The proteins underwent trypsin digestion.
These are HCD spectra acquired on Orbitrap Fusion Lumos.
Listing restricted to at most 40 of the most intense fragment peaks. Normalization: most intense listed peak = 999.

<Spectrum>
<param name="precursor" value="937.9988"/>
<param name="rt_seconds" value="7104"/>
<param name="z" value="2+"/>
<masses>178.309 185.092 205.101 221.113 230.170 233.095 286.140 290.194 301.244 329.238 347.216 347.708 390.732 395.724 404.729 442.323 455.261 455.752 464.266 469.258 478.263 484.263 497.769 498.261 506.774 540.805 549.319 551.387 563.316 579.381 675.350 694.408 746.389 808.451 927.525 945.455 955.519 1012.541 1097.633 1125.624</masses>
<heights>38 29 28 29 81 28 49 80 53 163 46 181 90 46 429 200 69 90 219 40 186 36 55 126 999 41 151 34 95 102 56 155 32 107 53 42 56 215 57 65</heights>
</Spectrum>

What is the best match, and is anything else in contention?
[TMT6plex]-VIHDNFGIVEGLMTT
Match probability: 99%

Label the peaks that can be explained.
506.774 → b7(2+)
1012.541 → b7
442.323 → b2
329.238 → b1
694.408 → b4
498.261 → b7-17(2+)
808.451 → b5
579.381 → b3
563.316 → b8(2+)
230.170 → cleaved tag
1125.624 → b8
1097.633 → a8
955.519 → b6
497.769 → b7-18(2+)
301.244 → a1
927.525 → a6
286.140 → int VEG
551.387 → a3
221.113 → y2
205.101 → int MT-28
233.095 → int MT

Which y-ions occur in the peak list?
y2.

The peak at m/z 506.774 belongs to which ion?
Identity of m/z 506.774: b7(2+) - the first 7 residues (VIHDNFG), charge 2+.

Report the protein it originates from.
Glyceraldehyde-3-phosphate dehydrogenase (Gapdh, P16858), residues 161 to 175 (not unique: other genes encoding it, 3).

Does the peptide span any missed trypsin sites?
The peptide contains none.